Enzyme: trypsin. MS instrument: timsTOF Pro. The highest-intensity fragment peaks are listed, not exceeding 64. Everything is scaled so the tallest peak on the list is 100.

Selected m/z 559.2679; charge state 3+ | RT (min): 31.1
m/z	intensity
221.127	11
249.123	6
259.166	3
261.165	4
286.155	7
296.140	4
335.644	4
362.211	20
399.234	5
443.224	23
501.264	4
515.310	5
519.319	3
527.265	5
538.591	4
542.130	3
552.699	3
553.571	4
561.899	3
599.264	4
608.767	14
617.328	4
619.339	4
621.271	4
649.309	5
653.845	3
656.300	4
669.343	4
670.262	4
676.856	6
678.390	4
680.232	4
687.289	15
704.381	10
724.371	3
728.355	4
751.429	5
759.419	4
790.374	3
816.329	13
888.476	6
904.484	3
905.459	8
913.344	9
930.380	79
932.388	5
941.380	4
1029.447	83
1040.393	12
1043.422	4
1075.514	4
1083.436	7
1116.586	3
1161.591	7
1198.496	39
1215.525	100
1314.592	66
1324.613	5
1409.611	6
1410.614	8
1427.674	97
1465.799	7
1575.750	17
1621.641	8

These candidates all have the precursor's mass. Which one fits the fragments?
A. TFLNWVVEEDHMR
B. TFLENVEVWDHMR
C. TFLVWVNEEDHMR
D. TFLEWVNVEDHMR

Candidate C. For the b and y ions, the match counts are 7 for A, 5 for B, 10 for C and 6 for D.

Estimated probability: 99%
Interpreted peaks:
- a2, 221.13
- b2, 249.12
- int(VW), 286.16
- b3, 362.21
- y3, 443.22
- y9-H2O(2+), 599.26
- y5-NH3, 670.26
- y5, 687.29
- y6, 816.33
- y7-NH3, 913.34
- y7, 930.38
- y8, 1029.45
- y9-NH3, 1198.50
- y9, 1215.53
- y10, 1314.59
- y11, 1427.67